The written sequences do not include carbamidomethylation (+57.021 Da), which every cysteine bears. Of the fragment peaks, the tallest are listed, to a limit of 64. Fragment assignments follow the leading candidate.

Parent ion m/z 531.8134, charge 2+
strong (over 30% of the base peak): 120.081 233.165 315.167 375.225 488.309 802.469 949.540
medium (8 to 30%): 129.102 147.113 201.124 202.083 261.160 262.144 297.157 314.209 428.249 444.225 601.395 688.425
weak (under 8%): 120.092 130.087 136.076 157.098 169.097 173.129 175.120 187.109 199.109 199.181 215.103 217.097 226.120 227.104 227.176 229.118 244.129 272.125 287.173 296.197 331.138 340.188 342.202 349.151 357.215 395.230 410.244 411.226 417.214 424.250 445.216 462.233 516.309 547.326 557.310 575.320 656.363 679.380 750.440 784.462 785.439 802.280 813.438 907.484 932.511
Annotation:
147.11 → y1
262.14 → y2
375.23 → y3
488.31 → y4
601.40 → y5
688.43 → y6
802.47 → y7
949.54 → y8
261.16 → b2
462.23 → b4
575.32 → b5
129.10 → y1-H2O
130.09 → y1-NH3
244.13 → y2-H2O
357.22 → y3-H2O
785.44 → y7-NH3
932.51 → y8-NH3
444.23 → b4-H2O
557.31 → b5-H2O
784.46 → b7-NH3
233.17 → a2
547.33 → a5
173.13 → int. SI-CO
199.18 → int. II-CO
201.12 → int. SI
202.08 → int. NS
227.18 → int. II
229.12 → int. LD
296.20 → int. SII-H2O
297.16 → int. NSI-H2O
314.21 → int. SII
315.17 → int. NSI
331.14 → int. FNS-H2O
342.20 → int. ILD
349.15 → int. FNS
428.25 → int. NSII
120.08 → Imm-F
Likeliest peptide: IFNSIILDK
Confidence: confident
Molecular formula: C50H83N11O14
Calculated monoisotopic mass: 1061.6121 Da
Mass error: +0.1 ppm
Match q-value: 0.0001
Protein match: Strictosidine synthase conserved region domain-containing protein (A0A8R2APC6)
Residues whose order the peaks leave open: none

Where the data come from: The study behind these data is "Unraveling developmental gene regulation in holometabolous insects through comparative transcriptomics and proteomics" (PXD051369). The specimen is from Bombyx mori. Sample conditions: material: whole animal; time: egg, freshly laid (white); stage: egg. Digestion protease: trypsin. The instrument was Orbitrap Exploris 480, and the fragmentation method was HCD.